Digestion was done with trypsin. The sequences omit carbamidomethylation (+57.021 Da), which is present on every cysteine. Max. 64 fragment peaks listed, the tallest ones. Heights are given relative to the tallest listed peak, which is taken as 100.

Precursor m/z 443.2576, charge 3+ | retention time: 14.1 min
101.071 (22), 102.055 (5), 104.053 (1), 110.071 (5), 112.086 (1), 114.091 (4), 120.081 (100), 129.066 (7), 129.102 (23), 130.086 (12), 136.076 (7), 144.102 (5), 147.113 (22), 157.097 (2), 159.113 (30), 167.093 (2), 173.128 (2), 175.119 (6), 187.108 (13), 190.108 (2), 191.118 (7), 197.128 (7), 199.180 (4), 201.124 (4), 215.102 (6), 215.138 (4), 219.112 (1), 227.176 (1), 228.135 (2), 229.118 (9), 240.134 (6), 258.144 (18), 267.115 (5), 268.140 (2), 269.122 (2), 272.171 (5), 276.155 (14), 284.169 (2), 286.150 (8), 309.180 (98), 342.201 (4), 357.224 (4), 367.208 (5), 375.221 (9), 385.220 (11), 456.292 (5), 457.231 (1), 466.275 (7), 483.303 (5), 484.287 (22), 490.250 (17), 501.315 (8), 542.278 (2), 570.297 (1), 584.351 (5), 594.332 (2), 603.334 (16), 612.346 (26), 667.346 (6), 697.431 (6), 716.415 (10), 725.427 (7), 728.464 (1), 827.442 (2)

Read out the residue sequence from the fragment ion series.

The precursor ion (m/z 443.2576, charge 3+) has a neutral mass of 1326.751 Da.

y series from the C-terminal end, starting value H2O + H+ (19.018):
y1 147.113: +128.095 = K
y2 276.155: +129.042 = E
y3 375.221: +99.066 = V
y4 490.250: +115.029 = D
y5 603.334: +113.084 = L/I
y6 716.415: +113.081 = L/I
Spacing between the final y ion and MH+: 611.34 = an unassigned stretch

b ladder (N-terminus first), start = proton (1.007):
b2 286.150: +285.143 = perhaps E + R, or V + W (order unknown)
b3 385.220: +99.070 = V
b4 484.287: +99.067 = V
b5 612.346: +128.059 = Q
b6 725.427: +113.081 = L/I

What the steps support is {285.143}VVQLLDVEK; they leave the rest open. I and L are not distinguished.

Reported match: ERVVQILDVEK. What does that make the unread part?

The gap of 285.143 is ER, calculated 285.144.
Calculated mass 1326.751 Da; observed 1326.751 Da.

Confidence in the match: 99%
Labelled peaks:
612.35	b5
129.10	y1-H2O
101.07	Q immonium
484.29	b4
147.11	y1
258.14	y2-H2O
490.25	y4
603.33	y5
276.16	y2
130.09	y1-NH3
385.22	b3
716.42	y6
375.22	y3
286.15	b2
466.28	b4-H2O
725.43	b6
697.43	a6
483.30	int RVVQ
102.06	a1
456.29	a4
367.21	b3-H2O
584.35	a5
342.20	int ILD
357.22	a3
594.33	b5-H2O
827.44	y7-NH3
268.14	b2-H2O
269.12	b2-NH3
457.23	int LDVE
112.09	R-NH3 immonium